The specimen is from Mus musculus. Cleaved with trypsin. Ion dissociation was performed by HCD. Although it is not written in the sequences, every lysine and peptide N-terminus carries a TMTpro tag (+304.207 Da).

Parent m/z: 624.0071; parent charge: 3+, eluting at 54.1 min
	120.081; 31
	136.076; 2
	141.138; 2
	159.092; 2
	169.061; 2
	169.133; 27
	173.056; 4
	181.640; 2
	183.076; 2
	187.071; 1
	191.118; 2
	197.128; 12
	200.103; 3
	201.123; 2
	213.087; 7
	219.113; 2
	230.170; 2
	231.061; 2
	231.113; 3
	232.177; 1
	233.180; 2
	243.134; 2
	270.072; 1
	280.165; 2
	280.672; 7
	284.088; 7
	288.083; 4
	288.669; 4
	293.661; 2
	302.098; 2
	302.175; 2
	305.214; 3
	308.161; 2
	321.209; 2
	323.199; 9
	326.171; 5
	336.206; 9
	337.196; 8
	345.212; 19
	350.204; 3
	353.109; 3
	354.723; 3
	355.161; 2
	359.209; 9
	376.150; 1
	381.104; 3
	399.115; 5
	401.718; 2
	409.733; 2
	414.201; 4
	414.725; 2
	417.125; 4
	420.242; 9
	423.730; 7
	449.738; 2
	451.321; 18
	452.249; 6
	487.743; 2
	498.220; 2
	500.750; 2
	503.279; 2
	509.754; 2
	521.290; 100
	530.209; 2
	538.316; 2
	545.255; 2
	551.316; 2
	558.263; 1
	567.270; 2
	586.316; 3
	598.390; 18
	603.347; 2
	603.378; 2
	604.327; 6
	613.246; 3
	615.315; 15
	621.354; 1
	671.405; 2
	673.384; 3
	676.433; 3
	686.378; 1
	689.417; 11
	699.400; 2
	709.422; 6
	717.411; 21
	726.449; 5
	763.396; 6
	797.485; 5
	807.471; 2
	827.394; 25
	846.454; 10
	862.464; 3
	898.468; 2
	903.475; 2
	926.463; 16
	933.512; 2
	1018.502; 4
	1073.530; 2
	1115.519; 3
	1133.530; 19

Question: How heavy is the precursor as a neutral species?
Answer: 1868.999 Da, where the mass equals 3 times (m/z − 1.00728).

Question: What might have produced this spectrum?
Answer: M[+15.9949]YPDVFAQFK
Est. probability: 0.99
Could also be: n/a

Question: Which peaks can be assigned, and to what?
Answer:
m/z 120.081: immonium F
m/z 136.076: immonium Y
m/z 305.214: intact tag
m/z 376.150: int(YPD)
m/z 451.321: y1
m/z 452.249: b1
m/z 551.316: b2-64
m/z 598.390: y2
m/z 615.315: b2
m/z 709.422: y3-17
m/z 726.449: y3
m/z 763.396: b4-64
m/z 797.485: y4
m/z 827.394: b4
m/z 862.464: b5-64
m/z 898.468: a5
m/z 926.463: b5
m/z 1073.530: b6

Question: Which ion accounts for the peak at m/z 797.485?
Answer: The m/z 797.485 peak is y4, meaning the last 4 residues (AQFK), charge 1+.

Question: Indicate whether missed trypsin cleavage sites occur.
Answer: No.

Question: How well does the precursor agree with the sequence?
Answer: Calc. m/z 624.0070, error +0.2 ppm.

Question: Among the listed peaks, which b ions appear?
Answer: b1, b2, b4, b5 and b6.